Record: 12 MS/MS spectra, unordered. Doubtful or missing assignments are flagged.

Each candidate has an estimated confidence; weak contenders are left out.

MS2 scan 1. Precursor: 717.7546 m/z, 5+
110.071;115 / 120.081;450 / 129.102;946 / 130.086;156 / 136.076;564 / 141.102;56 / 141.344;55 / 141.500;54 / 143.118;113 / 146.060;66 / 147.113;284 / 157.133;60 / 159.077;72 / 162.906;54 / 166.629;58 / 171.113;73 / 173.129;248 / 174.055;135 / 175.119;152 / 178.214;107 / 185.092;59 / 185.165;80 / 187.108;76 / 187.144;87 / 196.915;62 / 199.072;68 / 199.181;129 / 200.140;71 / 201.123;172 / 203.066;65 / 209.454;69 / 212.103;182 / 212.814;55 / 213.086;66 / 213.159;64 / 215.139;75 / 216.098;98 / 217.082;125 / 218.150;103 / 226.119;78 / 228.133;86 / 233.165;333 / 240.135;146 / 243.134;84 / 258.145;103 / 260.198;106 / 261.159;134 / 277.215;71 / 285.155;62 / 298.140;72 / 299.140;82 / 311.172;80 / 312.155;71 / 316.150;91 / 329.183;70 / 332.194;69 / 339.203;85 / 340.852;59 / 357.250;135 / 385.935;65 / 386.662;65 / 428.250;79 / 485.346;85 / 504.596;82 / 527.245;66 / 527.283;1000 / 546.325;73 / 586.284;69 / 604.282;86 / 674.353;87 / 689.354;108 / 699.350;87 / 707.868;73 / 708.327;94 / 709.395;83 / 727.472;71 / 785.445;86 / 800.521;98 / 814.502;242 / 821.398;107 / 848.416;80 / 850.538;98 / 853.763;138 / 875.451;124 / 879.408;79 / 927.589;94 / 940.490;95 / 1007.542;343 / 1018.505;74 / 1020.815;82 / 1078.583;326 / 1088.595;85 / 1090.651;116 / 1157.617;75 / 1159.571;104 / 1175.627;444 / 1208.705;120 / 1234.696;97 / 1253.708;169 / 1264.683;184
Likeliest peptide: unknown

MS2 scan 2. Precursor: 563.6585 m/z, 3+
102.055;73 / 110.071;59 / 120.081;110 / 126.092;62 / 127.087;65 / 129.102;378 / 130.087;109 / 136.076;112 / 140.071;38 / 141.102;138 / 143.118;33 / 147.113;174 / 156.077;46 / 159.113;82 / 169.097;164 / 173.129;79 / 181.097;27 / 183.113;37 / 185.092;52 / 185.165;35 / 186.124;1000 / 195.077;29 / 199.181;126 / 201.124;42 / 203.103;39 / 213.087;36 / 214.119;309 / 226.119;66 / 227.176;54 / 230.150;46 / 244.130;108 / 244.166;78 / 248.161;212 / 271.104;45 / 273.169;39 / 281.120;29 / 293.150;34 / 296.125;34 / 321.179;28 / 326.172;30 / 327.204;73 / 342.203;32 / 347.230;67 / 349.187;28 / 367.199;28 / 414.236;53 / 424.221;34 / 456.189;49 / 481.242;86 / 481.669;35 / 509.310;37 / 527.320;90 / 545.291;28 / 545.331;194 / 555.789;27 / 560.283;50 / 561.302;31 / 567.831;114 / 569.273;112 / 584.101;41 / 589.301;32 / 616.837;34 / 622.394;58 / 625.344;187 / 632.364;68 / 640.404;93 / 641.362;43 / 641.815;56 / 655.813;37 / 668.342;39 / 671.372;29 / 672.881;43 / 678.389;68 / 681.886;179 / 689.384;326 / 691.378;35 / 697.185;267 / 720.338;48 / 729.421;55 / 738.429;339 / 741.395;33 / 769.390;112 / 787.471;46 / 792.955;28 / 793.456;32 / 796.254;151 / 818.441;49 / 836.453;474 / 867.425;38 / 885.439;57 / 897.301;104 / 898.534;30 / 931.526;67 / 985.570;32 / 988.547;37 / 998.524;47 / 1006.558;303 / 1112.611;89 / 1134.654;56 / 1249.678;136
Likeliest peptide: NVLIDKK(+42.01)FGSPTVTK
Certainty: probable
Could also be: NVLIDK(+42.01)KFGSPTVTK (outside chance)
Positional isomers that this scan does not fully resolve.
Peaks accounted for for the leading candidate: [(120.081, "imm F"), (126.092, "imm K(ac)-NH3"), (129.102, "y1-H2O"), (130.087, "y1-NH3"), (143.118, "imm K(ac)"), (147.113, "y1"), (173.129, "internal-TV-CO"), (183.113, "internal-TV-H2O"), (185.092, "internal-SP"), (186.124, "a2"), (199.181, "internal-LI-CO"), (201.124, "internal-TV"), (214.119, "b2"), (227.176, "internal-LI"), (230.150, "y2-H2O"), (244.130, "internal-DK"), (248.161, "y2"), (273.169, "y5++"), (327.204, "b3"), (342.203, "internal-LID"), (347.230, "y3"), (414.236, "internal-DKK(+42.01)"), (527.320, "y5-H2O"), (545.331, "y5"), (561.302, "internal-DKK(+42.01)F"), (567.831, "y10++"), (616.837, "y11-NH3++"), (625.344, "y11++"), (632.364, "y6"), (671.372, "y7-H2O"), (672.881, "y12-H2O++"), (681.886, "y12++"), (689.384, "y7"), (729.421, "y13-H2O++"), (738.429, "y13++"), (818.441, "y8-H2O"), (836.453, "y8"), (988.547, "y9-H2O"), (1006.558, "y9"), (1134.654, "y10"), (1249.678, "y11")]

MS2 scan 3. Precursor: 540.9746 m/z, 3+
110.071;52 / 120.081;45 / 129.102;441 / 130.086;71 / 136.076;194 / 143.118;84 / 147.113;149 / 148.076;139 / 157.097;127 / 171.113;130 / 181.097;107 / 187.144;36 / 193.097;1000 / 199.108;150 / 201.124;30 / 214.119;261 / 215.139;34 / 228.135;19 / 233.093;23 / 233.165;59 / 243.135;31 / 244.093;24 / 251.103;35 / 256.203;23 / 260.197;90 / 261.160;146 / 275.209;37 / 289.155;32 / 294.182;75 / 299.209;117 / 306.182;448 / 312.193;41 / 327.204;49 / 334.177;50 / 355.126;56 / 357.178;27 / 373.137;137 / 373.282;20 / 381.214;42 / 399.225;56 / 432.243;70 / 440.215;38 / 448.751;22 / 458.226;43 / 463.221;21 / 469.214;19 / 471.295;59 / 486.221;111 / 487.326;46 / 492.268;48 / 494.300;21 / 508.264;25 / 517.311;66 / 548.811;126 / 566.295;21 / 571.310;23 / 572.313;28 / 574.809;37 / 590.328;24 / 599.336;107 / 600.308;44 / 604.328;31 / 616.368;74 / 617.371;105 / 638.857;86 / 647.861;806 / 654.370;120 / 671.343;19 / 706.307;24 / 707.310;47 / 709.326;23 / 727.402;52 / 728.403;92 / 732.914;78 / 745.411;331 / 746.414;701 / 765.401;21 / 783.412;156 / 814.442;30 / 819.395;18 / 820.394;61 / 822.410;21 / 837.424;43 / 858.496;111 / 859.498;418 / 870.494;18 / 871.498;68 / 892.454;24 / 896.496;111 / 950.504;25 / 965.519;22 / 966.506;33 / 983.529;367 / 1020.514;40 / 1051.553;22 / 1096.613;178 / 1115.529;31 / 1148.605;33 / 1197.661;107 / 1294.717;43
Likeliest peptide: (+42.01)-IGIPTISIEHNQKK at M+1
Certainty: secure
Peaks accounted for: [(110.071, "imm H"), (129.102, "y1-H2O"), (130.086, "y1-NH3"), (147.113, "y1"), (275.209, "y2"), (294.182, "internal-IPT-H2O"), (312.193, "internal-IPT"), (399.225, "internal-PTIS"), (432.243, "y11+++"), (448.751, "y7++"), (492.268, "y8++"), (508.264, "internal-HNQK"), (517.311, "y4"), (548.811, "y9++"), (590.328, "y10-H2O++"), (599.336, "y10++"), (638.857, "y11-H2O++"), (647.861, "y11++"), (654.370, "y5"), (728.403, "b13-H2O++"), (732.914, "y13++"), (765.401, "y6-H2O"), (783.412, "y6"), (896.496, "y7"), (965.519, "y8-H2O"), (966.506, "y8-NH3"), (983.529, "y8"), (1096.613, "y9"), (1197.661, "y10"), (1294.717, "y11")]

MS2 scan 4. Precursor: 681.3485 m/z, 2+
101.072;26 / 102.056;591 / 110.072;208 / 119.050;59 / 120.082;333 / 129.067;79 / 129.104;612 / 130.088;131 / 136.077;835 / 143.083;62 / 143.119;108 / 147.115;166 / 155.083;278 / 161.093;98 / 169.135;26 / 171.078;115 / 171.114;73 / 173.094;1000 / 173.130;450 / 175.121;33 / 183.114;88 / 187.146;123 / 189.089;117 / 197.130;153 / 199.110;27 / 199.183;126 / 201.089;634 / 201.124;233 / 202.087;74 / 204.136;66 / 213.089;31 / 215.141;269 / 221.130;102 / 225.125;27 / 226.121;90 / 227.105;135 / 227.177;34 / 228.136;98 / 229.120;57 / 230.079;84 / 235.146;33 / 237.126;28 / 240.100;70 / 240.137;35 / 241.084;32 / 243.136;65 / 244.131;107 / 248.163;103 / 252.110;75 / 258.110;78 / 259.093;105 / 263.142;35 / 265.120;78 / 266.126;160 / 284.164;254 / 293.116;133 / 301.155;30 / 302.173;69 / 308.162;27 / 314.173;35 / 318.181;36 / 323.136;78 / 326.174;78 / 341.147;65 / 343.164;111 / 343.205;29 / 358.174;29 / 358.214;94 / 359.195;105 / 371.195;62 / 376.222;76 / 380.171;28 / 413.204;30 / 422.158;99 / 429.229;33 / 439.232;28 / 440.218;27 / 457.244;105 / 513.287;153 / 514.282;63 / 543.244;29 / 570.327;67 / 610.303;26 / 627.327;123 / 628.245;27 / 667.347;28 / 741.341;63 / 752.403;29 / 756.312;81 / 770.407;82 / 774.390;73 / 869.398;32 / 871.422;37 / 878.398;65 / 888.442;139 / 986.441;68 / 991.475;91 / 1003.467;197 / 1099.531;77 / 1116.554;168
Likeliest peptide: (+42.01)-SILDNFNHQTK at M+3
Certainty: secure
Peaks accounted for: [(101.072, "imm Q"), (102.056, "a1"), (110.072, "imm H"), (120.082, "imm F"), (129.104, "y1-H2O"), (130.088, "y1-NH3"), (147.115, "y1"), (215.141, "a2"), (225.125, "b2-H2O"), (243.136, "b2"), (248.163, "y2"), (343.164, "internal-LDN"), (358.214, "y3-H2O"), (359.195, "y3-NH3"), (376.222, "y3"), (380.171, "internal-NHQ"), (513.287, "y4"), (514.282, "y4 isotope"), (610.303, "y5-NH3"), (627.327, "y5"), (774.390, "y6"), (871.422, "y7-NH3"), (888.442, "y7"), (986.441, "y8-NH3"), (1003.467, "y8"), (1099.531, "y9-NH3"), (1116.554, "y9")]

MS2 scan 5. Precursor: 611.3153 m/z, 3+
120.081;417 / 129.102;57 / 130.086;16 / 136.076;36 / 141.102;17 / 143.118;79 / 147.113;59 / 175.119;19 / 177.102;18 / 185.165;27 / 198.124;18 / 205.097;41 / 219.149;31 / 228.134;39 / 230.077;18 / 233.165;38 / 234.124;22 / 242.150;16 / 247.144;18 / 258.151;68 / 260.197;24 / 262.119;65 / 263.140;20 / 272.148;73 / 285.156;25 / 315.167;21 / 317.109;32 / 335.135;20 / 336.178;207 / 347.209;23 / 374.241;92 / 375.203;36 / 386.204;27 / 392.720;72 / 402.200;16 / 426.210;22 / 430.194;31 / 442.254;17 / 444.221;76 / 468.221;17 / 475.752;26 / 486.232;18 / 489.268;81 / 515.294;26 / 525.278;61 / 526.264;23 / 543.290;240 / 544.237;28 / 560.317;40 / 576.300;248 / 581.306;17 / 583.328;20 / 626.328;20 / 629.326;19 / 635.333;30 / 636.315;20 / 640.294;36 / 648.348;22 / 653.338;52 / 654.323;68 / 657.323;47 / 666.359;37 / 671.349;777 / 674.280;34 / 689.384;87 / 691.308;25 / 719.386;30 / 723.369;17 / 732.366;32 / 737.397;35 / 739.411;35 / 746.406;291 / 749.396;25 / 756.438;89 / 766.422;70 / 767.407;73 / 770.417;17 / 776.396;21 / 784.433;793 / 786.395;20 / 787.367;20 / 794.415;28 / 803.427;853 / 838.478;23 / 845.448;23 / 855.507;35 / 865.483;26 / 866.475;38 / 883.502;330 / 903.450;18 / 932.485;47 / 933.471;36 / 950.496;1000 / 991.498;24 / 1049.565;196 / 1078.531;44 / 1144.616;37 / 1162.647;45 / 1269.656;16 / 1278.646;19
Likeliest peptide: not identified

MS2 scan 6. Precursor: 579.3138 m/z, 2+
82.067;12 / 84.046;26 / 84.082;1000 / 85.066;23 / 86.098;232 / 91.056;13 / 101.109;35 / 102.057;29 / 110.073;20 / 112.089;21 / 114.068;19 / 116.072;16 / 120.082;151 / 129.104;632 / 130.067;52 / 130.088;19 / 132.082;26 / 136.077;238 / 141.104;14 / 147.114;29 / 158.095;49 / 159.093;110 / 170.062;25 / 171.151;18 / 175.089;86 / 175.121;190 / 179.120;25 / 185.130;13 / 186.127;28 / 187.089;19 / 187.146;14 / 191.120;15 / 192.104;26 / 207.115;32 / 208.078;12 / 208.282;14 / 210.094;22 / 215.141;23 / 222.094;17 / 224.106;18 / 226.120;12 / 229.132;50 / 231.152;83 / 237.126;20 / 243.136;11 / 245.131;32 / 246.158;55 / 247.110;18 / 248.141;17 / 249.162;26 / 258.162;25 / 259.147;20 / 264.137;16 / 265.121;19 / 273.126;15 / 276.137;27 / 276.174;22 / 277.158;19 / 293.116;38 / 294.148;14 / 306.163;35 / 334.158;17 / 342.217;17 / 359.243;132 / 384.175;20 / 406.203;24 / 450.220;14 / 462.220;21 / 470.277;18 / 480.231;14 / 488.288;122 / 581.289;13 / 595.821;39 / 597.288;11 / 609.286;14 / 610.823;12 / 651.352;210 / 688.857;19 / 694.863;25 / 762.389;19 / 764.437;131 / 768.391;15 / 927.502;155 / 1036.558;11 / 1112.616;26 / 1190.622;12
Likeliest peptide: (+42.01)-GKYLYEIAR at M+3
Certainty: secure
Peaks accounted for: [(84.046, "imm E-H2O"), (84.082, "imm K-NH3"), (86.098, "imm L/I"), (101.109, "imm K"), (102.057, "imm E"), (112.089, "imm R-NH3"), (136.077, "imm Y"), (158.095, "y1-NH3"), (175.121, "y1"), (229.132, "y2-NH3"), (246.158, "y2"), (342.217, "y3-NH3"), (359.243, "y3"), (406.203, "internal-LYE"), (470.277, "y4-H2O"), (488.288, "y4"), (651.352, "y5"), (764.437, "y6"), (927.502, "y7")]

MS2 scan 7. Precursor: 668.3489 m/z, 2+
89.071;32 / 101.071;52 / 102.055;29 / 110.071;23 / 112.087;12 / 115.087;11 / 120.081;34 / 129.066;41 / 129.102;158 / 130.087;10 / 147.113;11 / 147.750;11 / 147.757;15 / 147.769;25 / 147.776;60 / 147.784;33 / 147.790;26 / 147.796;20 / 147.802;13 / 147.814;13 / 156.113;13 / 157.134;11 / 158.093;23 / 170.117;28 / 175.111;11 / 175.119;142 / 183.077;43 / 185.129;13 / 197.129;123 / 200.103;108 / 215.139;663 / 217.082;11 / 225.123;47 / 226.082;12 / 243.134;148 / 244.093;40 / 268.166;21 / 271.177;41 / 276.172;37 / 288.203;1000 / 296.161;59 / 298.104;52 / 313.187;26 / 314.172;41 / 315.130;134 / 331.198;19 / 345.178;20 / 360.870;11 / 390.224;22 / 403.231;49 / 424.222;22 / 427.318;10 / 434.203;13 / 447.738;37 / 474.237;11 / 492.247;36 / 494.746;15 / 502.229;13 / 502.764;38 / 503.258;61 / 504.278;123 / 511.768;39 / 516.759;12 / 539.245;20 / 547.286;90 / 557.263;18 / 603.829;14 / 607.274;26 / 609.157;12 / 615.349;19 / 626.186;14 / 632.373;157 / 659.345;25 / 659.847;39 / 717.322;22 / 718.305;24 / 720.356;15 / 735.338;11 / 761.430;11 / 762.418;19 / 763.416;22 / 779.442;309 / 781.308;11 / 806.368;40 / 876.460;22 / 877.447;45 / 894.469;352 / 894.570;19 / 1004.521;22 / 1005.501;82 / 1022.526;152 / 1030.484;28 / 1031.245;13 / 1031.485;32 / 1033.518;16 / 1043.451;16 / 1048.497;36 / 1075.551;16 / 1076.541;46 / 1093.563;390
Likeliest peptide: unassigned

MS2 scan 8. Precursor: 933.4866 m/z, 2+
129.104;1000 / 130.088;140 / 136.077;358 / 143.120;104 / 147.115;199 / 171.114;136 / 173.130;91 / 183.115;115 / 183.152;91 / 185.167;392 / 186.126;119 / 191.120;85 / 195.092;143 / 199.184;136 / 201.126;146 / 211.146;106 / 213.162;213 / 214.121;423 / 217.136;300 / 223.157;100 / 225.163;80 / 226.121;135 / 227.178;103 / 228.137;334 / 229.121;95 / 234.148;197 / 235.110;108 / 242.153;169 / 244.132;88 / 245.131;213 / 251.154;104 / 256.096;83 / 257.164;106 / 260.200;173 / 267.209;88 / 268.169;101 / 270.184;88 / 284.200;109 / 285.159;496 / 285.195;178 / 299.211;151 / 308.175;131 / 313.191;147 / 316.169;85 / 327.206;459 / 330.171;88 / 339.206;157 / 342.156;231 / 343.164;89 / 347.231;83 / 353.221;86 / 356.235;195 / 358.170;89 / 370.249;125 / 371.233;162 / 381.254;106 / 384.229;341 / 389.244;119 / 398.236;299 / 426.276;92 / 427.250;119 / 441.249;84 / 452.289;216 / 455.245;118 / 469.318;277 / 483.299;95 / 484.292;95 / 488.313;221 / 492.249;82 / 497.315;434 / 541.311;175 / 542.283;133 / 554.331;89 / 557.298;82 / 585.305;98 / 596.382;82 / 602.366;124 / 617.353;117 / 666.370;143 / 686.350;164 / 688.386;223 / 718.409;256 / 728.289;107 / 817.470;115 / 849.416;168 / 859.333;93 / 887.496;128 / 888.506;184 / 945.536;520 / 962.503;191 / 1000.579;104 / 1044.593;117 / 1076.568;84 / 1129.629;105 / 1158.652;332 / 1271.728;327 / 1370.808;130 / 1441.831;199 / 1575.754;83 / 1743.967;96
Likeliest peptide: unassigned

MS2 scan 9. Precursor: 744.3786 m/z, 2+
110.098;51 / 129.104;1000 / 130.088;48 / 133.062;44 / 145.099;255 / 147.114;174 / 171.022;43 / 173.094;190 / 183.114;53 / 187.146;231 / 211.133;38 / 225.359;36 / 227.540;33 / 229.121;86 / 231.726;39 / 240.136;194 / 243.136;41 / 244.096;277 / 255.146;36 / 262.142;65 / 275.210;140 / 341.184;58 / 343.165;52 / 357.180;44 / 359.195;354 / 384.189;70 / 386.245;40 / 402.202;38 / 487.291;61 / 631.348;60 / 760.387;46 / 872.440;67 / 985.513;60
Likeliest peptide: none found

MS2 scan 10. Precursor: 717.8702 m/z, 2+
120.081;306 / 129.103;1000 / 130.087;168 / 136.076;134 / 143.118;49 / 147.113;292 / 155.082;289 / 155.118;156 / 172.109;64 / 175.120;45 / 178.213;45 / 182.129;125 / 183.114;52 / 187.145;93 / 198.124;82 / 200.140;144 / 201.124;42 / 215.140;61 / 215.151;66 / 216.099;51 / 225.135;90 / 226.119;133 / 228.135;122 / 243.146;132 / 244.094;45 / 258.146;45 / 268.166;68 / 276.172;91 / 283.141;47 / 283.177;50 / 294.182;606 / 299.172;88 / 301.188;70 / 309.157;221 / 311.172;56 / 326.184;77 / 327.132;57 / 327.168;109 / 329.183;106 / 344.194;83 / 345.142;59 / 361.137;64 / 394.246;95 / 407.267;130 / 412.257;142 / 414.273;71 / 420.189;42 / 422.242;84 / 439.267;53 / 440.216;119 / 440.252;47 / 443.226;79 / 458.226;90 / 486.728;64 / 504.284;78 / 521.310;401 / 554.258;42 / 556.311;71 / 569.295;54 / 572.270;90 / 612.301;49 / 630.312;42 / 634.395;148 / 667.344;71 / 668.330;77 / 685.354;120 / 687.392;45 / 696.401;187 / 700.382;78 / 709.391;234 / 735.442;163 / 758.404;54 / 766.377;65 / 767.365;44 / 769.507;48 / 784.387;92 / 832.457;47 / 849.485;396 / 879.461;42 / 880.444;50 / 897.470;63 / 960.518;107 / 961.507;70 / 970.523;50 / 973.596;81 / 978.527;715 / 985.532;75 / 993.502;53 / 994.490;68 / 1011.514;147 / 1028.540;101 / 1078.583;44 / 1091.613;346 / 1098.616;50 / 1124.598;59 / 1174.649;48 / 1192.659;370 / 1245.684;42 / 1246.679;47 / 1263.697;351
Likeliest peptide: LENSQINN(+0.98)NLFK
Certainty: favoured
Could also be: LENSQINNNLFK at M+1 (outside chance); LENSQIN(+0.98)NNLFK (outside chance)
Peaks accounted for for the leading candidate: [(120.081, "imm F"), (129.103, "y1-H2O"), (130.087, "y1-NH3"), (147.113, "y1"), (215.140, "a2"), (276.172, "y2-H2O"), (294.182, "y2"), (329.183, "a3"), (407.267, "y3"), (443.226, "internal-NSQI"), (504.284, "y4-NH3"), (521.310, "y4"), (554.258, "b5-H2O"), (572.270, "b5"), (667.344, "b6-H2O"), (668.330, "b6-NH3"), (685.354, "b6")]

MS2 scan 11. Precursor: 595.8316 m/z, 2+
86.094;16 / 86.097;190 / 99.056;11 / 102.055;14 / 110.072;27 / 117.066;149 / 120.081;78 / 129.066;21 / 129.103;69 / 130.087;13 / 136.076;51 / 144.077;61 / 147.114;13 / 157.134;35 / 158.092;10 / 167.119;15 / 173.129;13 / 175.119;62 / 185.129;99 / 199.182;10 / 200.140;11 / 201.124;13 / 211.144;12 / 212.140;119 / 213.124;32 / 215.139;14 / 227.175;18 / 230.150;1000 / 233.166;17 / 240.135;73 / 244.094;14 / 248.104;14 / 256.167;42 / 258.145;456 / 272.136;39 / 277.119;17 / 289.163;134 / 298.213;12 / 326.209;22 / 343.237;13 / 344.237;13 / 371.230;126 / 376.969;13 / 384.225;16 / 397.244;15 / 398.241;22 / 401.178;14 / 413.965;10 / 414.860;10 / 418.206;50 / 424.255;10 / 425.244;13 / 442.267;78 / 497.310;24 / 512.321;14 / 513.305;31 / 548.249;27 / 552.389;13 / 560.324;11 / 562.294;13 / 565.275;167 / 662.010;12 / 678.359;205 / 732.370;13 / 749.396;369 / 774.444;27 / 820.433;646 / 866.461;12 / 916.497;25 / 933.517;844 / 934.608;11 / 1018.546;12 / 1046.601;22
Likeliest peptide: unidentified

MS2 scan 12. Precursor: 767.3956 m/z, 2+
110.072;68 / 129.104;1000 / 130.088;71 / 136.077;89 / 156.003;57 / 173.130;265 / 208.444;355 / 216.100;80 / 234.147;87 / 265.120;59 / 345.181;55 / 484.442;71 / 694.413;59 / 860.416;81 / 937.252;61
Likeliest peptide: no peptide assigned

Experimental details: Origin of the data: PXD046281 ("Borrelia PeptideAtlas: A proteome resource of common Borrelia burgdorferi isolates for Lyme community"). This sample is of Borreliella burgdorferi origin. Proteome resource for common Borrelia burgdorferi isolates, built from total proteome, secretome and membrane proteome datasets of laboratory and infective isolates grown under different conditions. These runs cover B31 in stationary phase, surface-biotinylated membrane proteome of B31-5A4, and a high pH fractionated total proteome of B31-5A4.